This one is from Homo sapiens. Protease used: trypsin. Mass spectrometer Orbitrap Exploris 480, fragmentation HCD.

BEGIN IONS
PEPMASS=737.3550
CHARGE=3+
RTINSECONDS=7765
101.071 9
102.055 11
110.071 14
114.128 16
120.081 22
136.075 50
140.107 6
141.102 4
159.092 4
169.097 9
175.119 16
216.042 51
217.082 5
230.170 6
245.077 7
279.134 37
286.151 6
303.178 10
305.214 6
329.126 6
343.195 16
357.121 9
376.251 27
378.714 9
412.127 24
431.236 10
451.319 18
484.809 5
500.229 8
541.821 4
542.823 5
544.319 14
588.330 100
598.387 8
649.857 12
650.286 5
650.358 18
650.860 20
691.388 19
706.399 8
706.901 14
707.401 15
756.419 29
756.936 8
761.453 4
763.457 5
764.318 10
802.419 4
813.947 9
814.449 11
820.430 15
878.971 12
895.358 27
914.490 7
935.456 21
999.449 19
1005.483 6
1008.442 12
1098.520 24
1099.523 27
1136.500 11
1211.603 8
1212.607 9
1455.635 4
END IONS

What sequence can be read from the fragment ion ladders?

Precursor neutral mass is 2209.043 Da (m/z 737.3550, charge state 3+).

The y series goes from the C-terminus, and its starting value is water plus a proton (19.018):
y1 175.119: +156.101 = R
y2 303.178: +128.059 = Q
y3 431.236: +128.058 = Q
y4 544.319: +113.083 = L/I
y5 691.388: +147.069 = F
y6 820.430: +129.042 = E
y7 935.456: +115.026 = D
y8 1098.520: +163.064 = Y
y9 1211.603: +113.083 = L/I
Beyond the last y ion, up to the whole peptide (MH+): 998.45 = an open gap

The b series is read from the N-terminus and starts from a proton (1.007):
b1 376.251: +375.244 = A with the terminal +304.21
b3 588.330: +212.079 = a gap that could be D + P
b5 756.419: +168.089 = a gap that could be A + P
b6 999.449: +243.030 = Y(+79.97)

What the steps support is [TMTpro]-A[212.079][168.089]Y[Phospho]LYDEFLQQR; they leave the rest open. Each L may be isoleucine.

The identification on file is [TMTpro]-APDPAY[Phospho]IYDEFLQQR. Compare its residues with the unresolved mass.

PD accounts for the 212.079 gap (calc. 212.080).
PA accounts for the 168.089 gap (calc. 168.090).
Calculated mass 2209.042 Da; observed 2209.043 Da.

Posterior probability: 99%
Fragment assignments: 175.119 y1, 303.178 y2, 431.236 y3, 544.319 y4, 691.388 y5, 820.430 y6, 935.456 y7, 1098.520 y8, 1211.603 y9, 376.251 b1, 588.330 b3, 756.419 b5, 999.449 b6, 286.151 y2-NH3, 802.419 y6-H2O, 141.102 int PA-CO, 169.097 int PA, 217.082 int DE-CO, 245.077 int DE, 329.126 int Y[Phospho]I-CO, 357.121 int Y[Phospho]I, 412.127 int PAY[Phospho], 101.071 Imm-Q, 102.055 Imm-E, 120.081 Imm-F, 136.075 Imm-Y, 216.042 Imm-Y(ph), 305.214 intact tag, 1099.523 y8 isotope, 1212.607 y9 isotope